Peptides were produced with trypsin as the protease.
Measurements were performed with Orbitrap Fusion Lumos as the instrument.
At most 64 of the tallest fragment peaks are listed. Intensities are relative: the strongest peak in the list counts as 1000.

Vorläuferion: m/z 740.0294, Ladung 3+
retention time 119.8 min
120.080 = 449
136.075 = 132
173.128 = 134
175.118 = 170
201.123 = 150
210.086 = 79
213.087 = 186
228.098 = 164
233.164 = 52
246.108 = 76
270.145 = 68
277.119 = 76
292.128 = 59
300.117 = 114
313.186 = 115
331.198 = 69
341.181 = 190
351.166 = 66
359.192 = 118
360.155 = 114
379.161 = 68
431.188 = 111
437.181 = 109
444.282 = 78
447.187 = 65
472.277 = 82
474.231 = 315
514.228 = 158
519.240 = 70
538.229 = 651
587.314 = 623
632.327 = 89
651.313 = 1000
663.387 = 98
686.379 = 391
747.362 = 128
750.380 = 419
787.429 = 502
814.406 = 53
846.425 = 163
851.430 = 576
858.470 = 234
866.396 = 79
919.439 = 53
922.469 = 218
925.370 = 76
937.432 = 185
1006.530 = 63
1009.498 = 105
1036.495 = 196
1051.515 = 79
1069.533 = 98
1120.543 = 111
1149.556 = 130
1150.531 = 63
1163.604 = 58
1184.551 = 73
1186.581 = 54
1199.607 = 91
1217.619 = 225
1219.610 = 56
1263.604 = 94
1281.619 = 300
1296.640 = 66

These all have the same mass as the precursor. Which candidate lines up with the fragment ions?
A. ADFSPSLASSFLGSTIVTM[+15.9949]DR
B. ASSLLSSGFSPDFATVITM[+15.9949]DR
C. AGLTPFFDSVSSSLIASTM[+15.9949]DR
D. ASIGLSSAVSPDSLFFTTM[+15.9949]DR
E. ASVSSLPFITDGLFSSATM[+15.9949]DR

B fits best. Tally of matched b and y ions: 5 for A, 13 for B, 6 for C, 3 for D and 3 for E.

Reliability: 99%
Fragment ions:
imm. F 120.080
int SL-CO 173.128
y1 175.118
int SL 201.123
y3-H2O++ 210.086
int PD 213.087
b3-H2O 228.098
b3 246.108
int SGF 292.128
int SPD 300.117
a4 331.198
b4-H2O 341.181
b4 359.192
int PDF 360.155
int SSGF 379.161
y3 437.181
a5 444.282
int FSPD 447.187
b5 472.277
y4-CH4SO 474.231
y4 538.229
y5-CH4SO 587.314
y5 651.313
y6-CH4SO 686.379
y6 750.380
y7-CH4SO 787.429
y7 851.430
y8-CH4SO 858.470
y8 922.469
y9-H2O 1051.515
y9 1069.533
y10 1184.551
y11-CH4SO 1217.619
y11-H2O 1263.604
y11 1281.619